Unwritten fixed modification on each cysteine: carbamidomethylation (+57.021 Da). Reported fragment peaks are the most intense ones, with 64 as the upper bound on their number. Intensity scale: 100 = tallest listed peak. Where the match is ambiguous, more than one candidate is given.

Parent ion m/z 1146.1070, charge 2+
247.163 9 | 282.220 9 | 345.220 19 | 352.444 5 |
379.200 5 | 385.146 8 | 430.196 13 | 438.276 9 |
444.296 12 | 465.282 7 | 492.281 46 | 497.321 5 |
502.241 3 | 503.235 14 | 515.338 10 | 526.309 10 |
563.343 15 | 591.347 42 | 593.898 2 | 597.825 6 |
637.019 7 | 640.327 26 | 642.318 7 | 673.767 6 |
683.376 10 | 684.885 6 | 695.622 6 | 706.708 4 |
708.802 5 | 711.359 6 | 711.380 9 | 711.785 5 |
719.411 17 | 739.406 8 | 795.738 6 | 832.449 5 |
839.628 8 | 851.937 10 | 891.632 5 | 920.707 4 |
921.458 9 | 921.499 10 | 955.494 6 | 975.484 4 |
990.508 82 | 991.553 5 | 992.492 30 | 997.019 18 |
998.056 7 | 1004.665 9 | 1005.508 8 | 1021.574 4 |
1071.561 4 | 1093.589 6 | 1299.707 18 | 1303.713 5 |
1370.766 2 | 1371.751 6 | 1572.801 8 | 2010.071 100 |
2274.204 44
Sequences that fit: {"[-17.0265]-QAVPLVQSDAPLVGTGMEAVVAR": "high"}
Error: +0.1 ppm
Bonds covered: 12 of 22
Taxon: Caulobacter vibrioides
Neutral mass: 2290.199 Da
Order not fixed by the main ion series: Q1-V3, S8-D9, P11-V13, G14-T15, G16-E18, V21-R23
Annotated peaks: y3 345.220, b4 379.200, internal VQSD 430.196, y4 444.296, b5 492.281, y5 515.338, b6 591.347, internal PLVQSD 640.327, b7 719.411, y8 832.449, b9 921.458, b10-NH3 975.484, y10 990.508, b10 992.492, y20-NH3^2 997.019, b11-H2O 1071.561, y13 1299.707, y14 1370.766, y16 1572.801, y20 2010.071

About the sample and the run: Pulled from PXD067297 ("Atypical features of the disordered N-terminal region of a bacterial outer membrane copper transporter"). In terms of species, the sample is from Caulobacter vibrioides NA1000. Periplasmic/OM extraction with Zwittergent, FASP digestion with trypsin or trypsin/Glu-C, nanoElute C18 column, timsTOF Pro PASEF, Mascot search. Digest: trypsin. The experiment used timsTOF Pro as its mass spectrometer.